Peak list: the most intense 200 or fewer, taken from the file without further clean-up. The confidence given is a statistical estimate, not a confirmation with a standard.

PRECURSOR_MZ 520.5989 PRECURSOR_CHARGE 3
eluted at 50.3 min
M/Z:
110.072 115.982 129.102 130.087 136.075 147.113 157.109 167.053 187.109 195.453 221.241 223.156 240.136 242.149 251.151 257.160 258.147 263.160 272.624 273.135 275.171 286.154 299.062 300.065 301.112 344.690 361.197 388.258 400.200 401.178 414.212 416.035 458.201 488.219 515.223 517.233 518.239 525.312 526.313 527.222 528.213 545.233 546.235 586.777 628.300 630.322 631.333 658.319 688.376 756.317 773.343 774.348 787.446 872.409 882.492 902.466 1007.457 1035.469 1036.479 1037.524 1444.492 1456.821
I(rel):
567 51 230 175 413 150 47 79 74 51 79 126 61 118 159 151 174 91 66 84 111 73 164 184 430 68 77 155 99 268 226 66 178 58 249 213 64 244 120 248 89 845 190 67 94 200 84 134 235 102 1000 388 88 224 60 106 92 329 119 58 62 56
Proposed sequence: REDGSLDVYHIQK
Reliability: confident, 99%
Error: +0.6 ppm | Bonds covered: 11 of 12 | Taxon: Streptococcus pneumoniae | Stretches of unproven order: R1-E2
Fragment annotation: 110.072 is imm H | 129.102 is y1-H2O | 130.087 is y1-NH3 | 136.075 is imm Y | 147.113 is y1 | 223.156 is int. HI-CO | 242.149 is int. IQ | 251.151 is int. HI | 257.160 is y2-H2O | 258.147 is y2-NH3 | 263.160 is y4^2 | 275.171 is y2 | 286.154 is b2 | 344.690 is y5^2 | 388.258 is y3 | 400.200 is int. VYH | 401.178 is b3 | 414.212 is int. YHI | 458.201 is b4 | 515.223 is int. DVYH | 517.233 is a5 | 518.239 is a5 M+1 | 525.312 is y4 | 526.313 is y4 M+1 | 527.222 is b5-H2O | 528.213 is b5-NH3 | 545.233 is b5 | 546.235 is b5 M+1 | 586.777 is b10^2 | 630.322 is a6 | 658.319 is b6 | 688.376 is y5 | 756.317 is b7-NH3 | 773.343 is b7 | 774.348 is b7 M+1 | 787.446 is y6 | 872.409 is b8 | 902.466 is y7 | 1035.469 is b9 | 1036.479 is b9 M+1

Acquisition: Species listed for the study: Streptococcus pneumoniae TIGR4 and Streptococcus pneumoniae D39. Conditions of this sample: strain: D39; genotype: wild type; material: cell lysate; extract: size-exclusion fractions 4-5, >10 kDa, SDS-PAGE band. The proteins underwent trypsin digestion. Acquisition was done on Q Exactive HF.